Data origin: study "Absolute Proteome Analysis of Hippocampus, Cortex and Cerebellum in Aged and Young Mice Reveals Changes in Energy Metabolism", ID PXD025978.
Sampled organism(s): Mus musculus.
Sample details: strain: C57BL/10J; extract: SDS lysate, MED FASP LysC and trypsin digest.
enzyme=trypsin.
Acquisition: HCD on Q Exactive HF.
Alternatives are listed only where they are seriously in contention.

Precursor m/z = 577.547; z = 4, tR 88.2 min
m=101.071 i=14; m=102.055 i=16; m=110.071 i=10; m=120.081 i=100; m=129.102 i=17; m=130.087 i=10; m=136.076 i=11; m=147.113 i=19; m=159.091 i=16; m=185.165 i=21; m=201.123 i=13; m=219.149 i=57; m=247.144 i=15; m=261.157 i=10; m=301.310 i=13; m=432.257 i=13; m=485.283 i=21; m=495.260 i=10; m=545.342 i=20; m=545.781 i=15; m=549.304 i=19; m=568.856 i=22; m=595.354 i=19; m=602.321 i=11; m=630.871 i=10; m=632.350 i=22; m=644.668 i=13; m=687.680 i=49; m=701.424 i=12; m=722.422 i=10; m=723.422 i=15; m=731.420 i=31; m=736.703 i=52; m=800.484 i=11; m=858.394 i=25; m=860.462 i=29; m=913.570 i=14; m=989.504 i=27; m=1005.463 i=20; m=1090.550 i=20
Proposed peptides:
1) VFEIRNTEDLTEEWLREK (0.99)
Chemical formula: C102H159N27O34; Theoretical neutral mass: 2306.1543 Da; Matched intensity: 66%; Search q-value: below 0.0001; From protein: Glia maturation factor beta (Gmfb, Q9CQI3); Location: 120-137; Order not fixed by the main ion series: I4-T7, T11-E13, R16-E17
Explained peaks: immonium E 102.055, immonium F 120.081, y1-H2O 129.102, y1-NH3 130.087, y1 147.113, immonium W 159.091, a2 219.149, b2 247.144, y3 432.257, internal IRNT 485.283, b8++ 495.260, y4 545.342, y8++ 545.781, y9++ 602.321, y15+++ 644.668, y16+++ 687.680, y5 731.420, y17+++ 736.703, b7 860.462, b8 989.504, y8 1090.550